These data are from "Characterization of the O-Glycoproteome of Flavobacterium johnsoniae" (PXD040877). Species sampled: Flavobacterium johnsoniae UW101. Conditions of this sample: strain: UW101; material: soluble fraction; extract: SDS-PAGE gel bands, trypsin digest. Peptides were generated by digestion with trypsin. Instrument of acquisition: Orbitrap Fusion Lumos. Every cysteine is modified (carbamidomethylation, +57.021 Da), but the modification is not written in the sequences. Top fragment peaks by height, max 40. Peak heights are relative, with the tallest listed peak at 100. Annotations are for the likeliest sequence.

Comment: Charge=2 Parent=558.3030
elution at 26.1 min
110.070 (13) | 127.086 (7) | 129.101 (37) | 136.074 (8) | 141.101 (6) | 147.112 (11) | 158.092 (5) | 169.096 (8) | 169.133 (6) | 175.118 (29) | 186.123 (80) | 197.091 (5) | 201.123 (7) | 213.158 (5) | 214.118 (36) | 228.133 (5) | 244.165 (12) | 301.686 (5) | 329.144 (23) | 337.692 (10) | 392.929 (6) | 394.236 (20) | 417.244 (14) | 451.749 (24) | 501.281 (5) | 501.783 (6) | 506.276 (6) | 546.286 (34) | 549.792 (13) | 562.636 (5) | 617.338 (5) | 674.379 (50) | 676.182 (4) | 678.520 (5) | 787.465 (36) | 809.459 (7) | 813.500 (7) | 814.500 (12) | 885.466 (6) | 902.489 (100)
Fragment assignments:
175.118	y1 +R
417.244	y3 +LE
546.286	y4 +E
674.379	y5 +K
337.692	y5^2+
787.465	y6 +I
394.236	y6^2+
902.489	y7 +D
451.749	y7^2+
501.281	y8^2+ +V
214.118	b2 +NV
329.144	b3 +D
158.092	y1-NH3
885.466	y7-NH3
197.091	b2-NH3
186.123	a2
549.792	prec-NH3^2+
501.783	y8^2+ M+1
Likeliest peptide: NVDIKELER
Confidence: secure, 99%
Other possibilities: nothing close
PTMs: none
Calculated mass: 1114.5982 Da
Residues the ladder does not order: L7-E8